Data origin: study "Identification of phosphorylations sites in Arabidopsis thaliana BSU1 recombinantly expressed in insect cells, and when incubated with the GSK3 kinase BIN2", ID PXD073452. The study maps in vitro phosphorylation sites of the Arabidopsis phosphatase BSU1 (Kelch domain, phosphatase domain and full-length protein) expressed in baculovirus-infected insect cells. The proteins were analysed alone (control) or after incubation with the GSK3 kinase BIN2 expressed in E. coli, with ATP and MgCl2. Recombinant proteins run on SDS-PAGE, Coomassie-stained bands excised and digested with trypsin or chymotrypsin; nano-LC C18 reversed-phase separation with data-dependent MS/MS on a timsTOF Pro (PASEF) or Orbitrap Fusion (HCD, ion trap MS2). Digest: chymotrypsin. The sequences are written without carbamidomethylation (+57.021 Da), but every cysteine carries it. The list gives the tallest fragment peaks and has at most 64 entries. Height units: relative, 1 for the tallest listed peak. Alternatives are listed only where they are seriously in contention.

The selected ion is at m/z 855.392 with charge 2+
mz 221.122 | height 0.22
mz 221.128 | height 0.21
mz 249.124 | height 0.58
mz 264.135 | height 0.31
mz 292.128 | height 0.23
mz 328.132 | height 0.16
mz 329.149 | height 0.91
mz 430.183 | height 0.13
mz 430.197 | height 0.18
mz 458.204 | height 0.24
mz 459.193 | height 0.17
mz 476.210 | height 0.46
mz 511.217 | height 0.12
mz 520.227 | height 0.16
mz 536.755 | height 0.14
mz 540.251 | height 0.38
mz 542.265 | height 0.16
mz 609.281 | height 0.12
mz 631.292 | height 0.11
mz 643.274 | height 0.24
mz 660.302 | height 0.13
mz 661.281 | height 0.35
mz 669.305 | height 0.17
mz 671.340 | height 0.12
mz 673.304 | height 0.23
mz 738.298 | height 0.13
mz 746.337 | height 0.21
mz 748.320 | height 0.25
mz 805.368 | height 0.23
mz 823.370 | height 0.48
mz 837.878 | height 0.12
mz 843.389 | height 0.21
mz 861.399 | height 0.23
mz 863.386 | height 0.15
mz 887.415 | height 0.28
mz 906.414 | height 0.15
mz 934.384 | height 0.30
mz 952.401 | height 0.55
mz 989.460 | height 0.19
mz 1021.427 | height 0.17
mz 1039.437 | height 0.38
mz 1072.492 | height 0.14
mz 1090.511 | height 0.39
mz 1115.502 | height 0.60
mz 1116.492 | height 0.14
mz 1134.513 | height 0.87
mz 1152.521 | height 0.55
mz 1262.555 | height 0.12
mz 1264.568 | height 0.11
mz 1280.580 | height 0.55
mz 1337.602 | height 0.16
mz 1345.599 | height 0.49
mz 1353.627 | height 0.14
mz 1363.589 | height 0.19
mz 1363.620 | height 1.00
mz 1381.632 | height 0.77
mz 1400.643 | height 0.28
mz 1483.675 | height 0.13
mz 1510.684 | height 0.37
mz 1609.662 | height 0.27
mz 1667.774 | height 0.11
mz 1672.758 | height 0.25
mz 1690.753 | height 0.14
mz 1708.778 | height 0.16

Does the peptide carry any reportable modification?
No modifications to list.

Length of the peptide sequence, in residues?
It contains 14 residues.

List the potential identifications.
QYPSPSYESIQTFY
Confidence: 99%
Not ruled out: none

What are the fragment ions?
221.128,int TF-CO
249.124,int TF
264.135,a2+
292.128,b2+
329.149,y2+
430.197,y3+
458.204,b4-H2O+
476.210,b4+
540.251,y4-H2O+
643.274,b6-NH3+
660.302,b6+
661.281,int PSPSYE
671.340,y5+
823.370,b7+
887.415,y7+
952.401,b8+
1021.427,b9-H2O+
1039.437,b9+
1134.513,b10-H2O+
1152.521,b10+
1280.580,b11+
1353.627,a12+
1363.620,b12-H2O+
1381.632,b12+
1400.643,y12-H2O+
1510.684,b13-H2O+

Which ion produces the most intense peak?
m/z 1363.620 is assigned as b12-H2O+, that is, the first 12 residues (QYPSPSYESIQT), charge 1+ after loss of water.

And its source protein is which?
Serine/threonine-protein phosphatase BSU1 (BSU1, Q9LR78), residues 8 to 21 (other genes whose proteins hold it: 2).

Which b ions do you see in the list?
b2, b4, b6, b7, b8, b9, b10, b11 and b12.

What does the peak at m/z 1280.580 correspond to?
The peak at m/z 1280.580 is b11+: the first 11 residues (QYPSPSYESIQ), charge 1+.